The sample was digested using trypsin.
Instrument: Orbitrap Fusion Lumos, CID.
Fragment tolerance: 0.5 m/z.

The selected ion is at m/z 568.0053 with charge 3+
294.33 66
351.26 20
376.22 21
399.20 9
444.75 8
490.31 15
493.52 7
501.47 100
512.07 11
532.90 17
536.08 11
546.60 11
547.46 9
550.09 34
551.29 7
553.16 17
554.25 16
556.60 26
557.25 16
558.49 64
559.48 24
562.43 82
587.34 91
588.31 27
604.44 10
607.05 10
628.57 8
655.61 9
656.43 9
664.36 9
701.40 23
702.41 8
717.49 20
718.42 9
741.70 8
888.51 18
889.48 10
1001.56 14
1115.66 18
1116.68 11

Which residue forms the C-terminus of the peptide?
K (lysine).

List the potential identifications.
(tmt)-NLFIGNLNPNK(tmt) (0.99)

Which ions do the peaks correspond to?
294.33: y3^2
351.26: y4^2
376.22: y1
444.75: b6^2
490.31: y2
493.52: y7^2
501.47: b7^2
550.09: y8^2
558.49: b8^2
587.34: y3
588.31: y3+i
604.44: b3
607.05: b9^2
664.36: b10^2
701.40: y4
702.41: y4+i
717.49: b4
718.42: b4+i
888.51: b6
889.48: b6+i
1001.56: b7
1115.66: b8
1116.68: b8+i